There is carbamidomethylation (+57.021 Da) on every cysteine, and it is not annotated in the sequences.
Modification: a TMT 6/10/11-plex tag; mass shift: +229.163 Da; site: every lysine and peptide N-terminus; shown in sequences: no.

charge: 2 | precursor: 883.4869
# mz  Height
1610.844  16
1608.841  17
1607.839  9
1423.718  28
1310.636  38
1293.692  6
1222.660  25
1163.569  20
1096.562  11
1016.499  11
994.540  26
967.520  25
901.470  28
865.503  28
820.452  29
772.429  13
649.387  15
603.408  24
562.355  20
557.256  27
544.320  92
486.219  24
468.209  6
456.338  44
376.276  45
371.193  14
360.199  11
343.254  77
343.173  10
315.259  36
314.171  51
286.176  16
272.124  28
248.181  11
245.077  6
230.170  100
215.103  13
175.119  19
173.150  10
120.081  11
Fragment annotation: y1 (175.119) | y4 (360.199) | y6 (544.320) | y8 (772.429) | y9 (901.470) | y10 (1016.499) | y11 (1163.569) | y12 (1310.636) | y13 (1423.718) | b1 (343.254) | b2 (456.338) | b3 (603.408) | b5 (865.503) | b6 (994.540) | b8 (1222.660) | b9 (1293.692) | y4-NH3 (343.173) | a1 (315.259) | int(DE) (245.077) | Imm-F (120.081) | intact tag (230.170)
Match: LIFFDEIDAIGGAR (0.99)
Mods: only the fixed ones | Formula: C79[13C]4H129N18[15N]O23 | Calculated monoisotopic mass: 1764.9613 Da | Error: -1.2 ppm | Share of listed intensity explained: 63% | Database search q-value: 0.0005 | Protein's organism: Homo sapiens | Measured neutral mass: 1764.959 Da | Termini: one end was not made by the enzyme | Order taken from the database: I7-D8, G11-A13

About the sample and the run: The sample under study is from Homo sapiens. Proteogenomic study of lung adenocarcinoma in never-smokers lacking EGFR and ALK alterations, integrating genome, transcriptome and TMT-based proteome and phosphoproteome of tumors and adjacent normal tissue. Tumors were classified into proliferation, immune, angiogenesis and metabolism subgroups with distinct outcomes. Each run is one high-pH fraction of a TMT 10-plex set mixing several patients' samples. The sample: material: lung tissue; clinical group: never-smoker lung adenocarcinoma without EGFR or ALK alteration; extract: tryptic peptides, high-pH reversed-phase fraction, global proteome; fraction: 12. The proteins underwent trypsin digestion. Fragmentation by HCD; spectra measured on Q Exactive.